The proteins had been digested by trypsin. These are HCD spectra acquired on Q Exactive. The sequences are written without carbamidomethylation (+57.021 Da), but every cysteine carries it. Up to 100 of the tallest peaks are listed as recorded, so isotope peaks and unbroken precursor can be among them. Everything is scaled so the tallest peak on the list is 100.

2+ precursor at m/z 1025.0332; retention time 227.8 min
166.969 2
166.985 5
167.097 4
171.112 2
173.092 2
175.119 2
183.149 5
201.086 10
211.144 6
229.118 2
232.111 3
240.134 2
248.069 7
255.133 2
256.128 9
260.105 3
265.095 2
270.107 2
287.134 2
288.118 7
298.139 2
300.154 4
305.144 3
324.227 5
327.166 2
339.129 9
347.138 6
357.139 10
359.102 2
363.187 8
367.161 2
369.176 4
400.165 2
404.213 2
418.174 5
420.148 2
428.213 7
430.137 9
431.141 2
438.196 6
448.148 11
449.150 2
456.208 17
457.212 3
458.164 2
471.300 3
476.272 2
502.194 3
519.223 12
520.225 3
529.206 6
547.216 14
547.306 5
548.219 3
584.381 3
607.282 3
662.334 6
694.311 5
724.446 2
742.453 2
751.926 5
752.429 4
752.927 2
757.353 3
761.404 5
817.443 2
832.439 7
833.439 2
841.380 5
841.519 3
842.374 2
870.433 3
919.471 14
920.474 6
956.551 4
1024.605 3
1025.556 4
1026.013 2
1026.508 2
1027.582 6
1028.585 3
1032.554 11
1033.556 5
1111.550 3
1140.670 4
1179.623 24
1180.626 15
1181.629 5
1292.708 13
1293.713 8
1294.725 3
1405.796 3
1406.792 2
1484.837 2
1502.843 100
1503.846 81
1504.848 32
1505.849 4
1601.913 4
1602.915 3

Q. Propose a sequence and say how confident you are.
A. AESCVPIIFLSAVDAISEK
Certainty: very high, 99%

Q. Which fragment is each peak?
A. 363.187 y3; 476.272 y4; 547.306 y5; 662.334 y6; 761.404 y7; 832.439 y8; 919.471 y9; 1032.554 y10; 1179.623 y11; 1292.708 y12; 1405.796 y13; 1502.843 y14; 751.926 y14 2+; 1601.913 y15; 201.086 b2; 288.118 b3; 448.148 b4; 547.216 b5; 757.353 b7; 870.433 b8; 1484.837 y14-H2O; 270.107 b3-H2O; 430.137 b4-H2O; 529.206 b5-H2O; 173.092 a2; 519.223 a5; 171.112 internal AV; 183.149 internal PI-CO; 211.144 internal PI; 232.111 internal CV-CO; 248.069 internal SC; 260.105 internal CV; 300.154 internal DAI; 324.227 internal PII; 347.138 internal SCV; 584.381 internal PIIFL; 431.141 b4-H2O isotope; 449.150 b4 isotope; 520.225 a5 isotope; 548.219 b5 isotope; 752.429 y14 2+ isotope; 752.927 y14 2+ 2nd isotope; 833.439 y8 isotope; 920.474 y9 isotope; 1033.556 y10 isotope; 1180.626 y11 isotope; 1181.629 y11 2nd isotope; 1293.713 y12 isotope; 1294.725 y12 2nd isotope; 1406.792 y13 isotope; 1503.846 y14 isotope; 1504.848 y14 2nd isotope; 1505.849 y14 3rd isotope; 1602.915 y15 isotope